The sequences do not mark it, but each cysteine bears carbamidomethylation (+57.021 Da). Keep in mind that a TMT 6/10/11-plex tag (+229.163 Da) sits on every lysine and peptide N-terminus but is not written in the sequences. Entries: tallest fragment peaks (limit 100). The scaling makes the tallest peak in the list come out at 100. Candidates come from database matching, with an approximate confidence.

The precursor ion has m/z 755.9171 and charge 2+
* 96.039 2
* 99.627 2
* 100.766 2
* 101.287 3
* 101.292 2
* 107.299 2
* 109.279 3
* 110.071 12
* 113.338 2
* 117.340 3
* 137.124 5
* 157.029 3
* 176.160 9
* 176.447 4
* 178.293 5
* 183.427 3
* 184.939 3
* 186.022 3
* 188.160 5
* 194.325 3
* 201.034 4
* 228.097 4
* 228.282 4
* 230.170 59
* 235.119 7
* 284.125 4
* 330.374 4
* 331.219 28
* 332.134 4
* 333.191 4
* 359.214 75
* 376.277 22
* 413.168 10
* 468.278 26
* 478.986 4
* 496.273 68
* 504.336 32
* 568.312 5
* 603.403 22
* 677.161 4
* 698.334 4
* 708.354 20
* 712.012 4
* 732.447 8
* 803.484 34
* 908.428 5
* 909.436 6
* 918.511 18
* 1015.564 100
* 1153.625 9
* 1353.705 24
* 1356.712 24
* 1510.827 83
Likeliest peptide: EHPDAEVQK
ID confidence: 99%
Elemental formula: C60[13C]8H109N15[15N]2O21
Monoisotopic mass: 1509.8193 Da
Precursor error: +0.2 ppm
Explained intensity: 79%
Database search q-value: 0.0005
Protein match: Thiopurine S-methyltransferase (Tpmt, O55060)
Protein positions: 7-15
Protein's organism: Mus musculus
Stretches of unproven order: none
Ions assigned:
m/z 110.071: imm H
m/z 230.170: whole tag
m/z 235.119: internal HP
m/z 284.125: internal PDA
m/z 331.219: a1
m/z 359.214: b1
m/z 376.277: y1
m/z 413.168: internal PDAE
m/z 468.278: a2
m/z 496.273: b2
m/z 504.336: y2
m/z 603.403: y3
m/z 708.354: b4
m/z 732.447: y4
m/z 803.484: y5
m/z 908.428: b6
m/z 909.436: b6 isotope
m/z 918.511: y6
m/z 1015.564: y7
m/z 1510.827: precursor

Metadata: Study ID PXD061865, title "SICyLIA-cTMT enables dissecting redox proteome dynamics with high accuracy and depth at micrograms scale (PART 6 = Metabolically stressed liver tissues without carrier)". Sampled organism(s): Mus musculus. Sample details: strain: C57BL/6J background; material: liver; tmt channels: wild type and ob/ob mouse livers. Digestion: trypsin. Instrument used: Orbitrap Fusion Lumos. Fragment m/z values are singly charged equivalents where a charge could be assigned, and as recorded otherwise.